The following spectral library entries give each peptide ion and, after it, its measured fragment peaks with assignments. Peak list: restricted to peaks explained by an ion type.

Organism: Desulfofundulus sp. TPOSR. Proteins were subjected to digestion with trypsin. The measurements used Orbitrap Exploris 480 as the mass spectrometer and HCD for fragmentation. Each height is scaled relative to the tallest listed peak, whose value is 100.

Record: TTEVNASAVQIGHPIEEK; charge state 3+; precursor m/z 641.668
129.103	34 [y1-H2O+]
130.087	54 [y1-NH3+]
147.113	18 [y1+]
175.108	71 [a2+]
185.093	72 [b2-H2O+]
186.089	20 [internal NA]
203.103	79 [b2+]
231.098	21 [internal TE]
258.146	22 [y2-H2O+]
276.156	21 [y2+]
314.136	65 [b3-H2O+]
332.146	35 [b3+]
575.323	21 [y10++]
610.836	17 [y11++]
615.336	100 [y5+]
654.352	44 [y12++]
689.873	28 [y13++]
746.894	45 [y14++]
796.429	33 [y15++]
809.419	97 [y7+]
860.953	34 [y16++]
922.501	59 [y8+]
1032.558	19 [y9-H2O+]
1033.536	35 [y9-NH3+]
1050.559	45 [y9+]
1149.624	36 [y10+]
1220.655	26 [y11+]
1307.695	30 [y12+]
Confidence in the match: high, 99%